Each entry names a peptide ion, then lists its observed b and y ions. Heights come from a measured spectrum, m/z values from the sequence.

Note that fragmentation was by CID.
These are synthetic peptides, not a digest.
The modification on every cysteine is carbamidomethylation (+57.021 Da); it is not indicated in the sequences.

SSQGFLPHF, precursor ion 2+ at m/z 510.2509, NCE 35
166.086	17	y1+
175.071	4	b2+
257.145	3	y4++
303.145	37	y2+
330.679	2	y5++
360.151	11	b4+
400.198	60	y3+
423.219	100	y7++
427.711	24	b8++
466.735	12	y8++
620.304	21	b6+
660.350	20	y5+
717.372	72	y6+
845.430	8	y7+
854.416	14	b8+

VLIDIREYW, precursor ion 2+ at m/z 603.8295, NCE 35
205.097	22	y1+
213.160	31	b2+
326.244	12	b3+
327.156	2	y4++
368.160	10	y2+
441.271	15	b4+
497.753	45	y7++
501.785	10	b8++
554.355	14	b5+
653.304	23	y4+
710.456	9	b6+
766.388	20	y5+
839.499	13	b7+
881.415	61	y6+
994.499	100	y7+
1002.562	82	b8+
1107.583	4	y8+

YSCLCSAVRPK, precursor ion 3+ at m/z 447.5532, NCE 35
244.166	2	y2+
251.103	13	b2+
285.690	2	y5++
329.206	6	y6++
400.267	3	y3+
409.221	13	y7++
411.133	9	b3+
465.763	23	y8++
499.335	9	y4+
524.217	2	b4+
545.778	69	y9++
549.247	3	b9++
570.372	5	y5+
589.294	100	y10++
657.404	6	y6+
684.248	1	b5+

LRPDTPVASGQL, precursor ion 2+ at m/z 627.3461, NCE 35
260.160	4	y2+
270.192	13	b2+
317.182	4	y3+
340.690	4	b6++
367.245	4	b3+
390.224	3	b7++
404.214	12	y4+
425.743	3	b8++
469.259	23	b9++
475.251	19	y5+
482.272	11	b4+
497.769	13	b10++
561.799	100	b11++
570.804	25	y11++
574.320	7	y6+
583.320	59	b5+
671.372	21	y7+
680.373	4	b6+
772.420	7	y8+
779.441	45	b7+
850.478	52	b8+
937.510	25	b9+
984.500	32	y10+
994.532	16	b10+
1122.590	3	b11+

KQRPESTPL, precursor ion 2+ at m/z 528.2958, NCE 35
229.155	100	y2+
330.202	8	y3+
363.698	2	b6++
400.219	2	y7++
413.262	15	b3+
414.222	19	b7++
462.749	52	b8++
464.248	6	y8++
510.315	65	b4+
546.277	4	y5+
639.357	13	b5+
643.330	10	y6+
726.389	4	b6+
799.431	12	y7+
827.437	69	b7+
927.489	19	y8+

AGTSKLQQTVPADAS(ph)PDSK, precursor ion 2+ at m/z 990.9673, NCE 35
445.241	3	b5+
446.225	16	y4+
507.783	1	b10++
533.726	2	y10++
558.325	8	b6+
613.223	4	y5+
684.260	18	y6+
684.859	2	b14++
686.383	9	b7+
768.851	1	y14++
799.287	5	y7+
814.442	13	b8+
832.898	3	y15++
870.324	24	y8+
874.399	1	b17++
876.414	3	y16++
915.489	12	b9+
926.938	6	y17++
955.449	2	y18++
967.377	100	y9+
1014.558	87	b10+
1066.445	6	y10+
1111.611	2	b11+
1167.493	9	y11+
1182.648	7	b12+
1297.675	23	b13+
1368.712	6	b14+
1536.694	5	y14+
1747.790	6	b17+

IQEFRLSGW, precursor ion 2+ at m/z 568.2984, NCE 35
205.097	37	y1+
242.150	27	b2+
262.119	13	y2+
349.151	6	y3+
371.193	10	b3+
437.743	2	b7++
447.727	2	y7++
462.235	8	y4+
466.253	11	b8++
511.756	20	y8++
518.261	4	b4+
618.336	8	y5+
674.362	10	b5+
765.404	23	y6+
787.446	14	b6+
874.478	22	b7+
894.447	100	y7+
931.500	76	b8+
1022.505	4	y8+

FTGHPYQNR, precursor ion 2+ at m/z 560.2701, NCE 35
339.172	1	y5++
407.701	11	y6++
416.193	3	b7++
417.220	2	y3+
436.212	14	y7++
443.204	29	b4+
473.214	1	b8++
486.736	8	y8++
540.257	1	b5+
580.284	3	y4+
677.337	100	y5+
703.320	1	b6+
814.395	2	y6+
831.378	1	b7+
871.417	6	y7+
945.421	1	b8+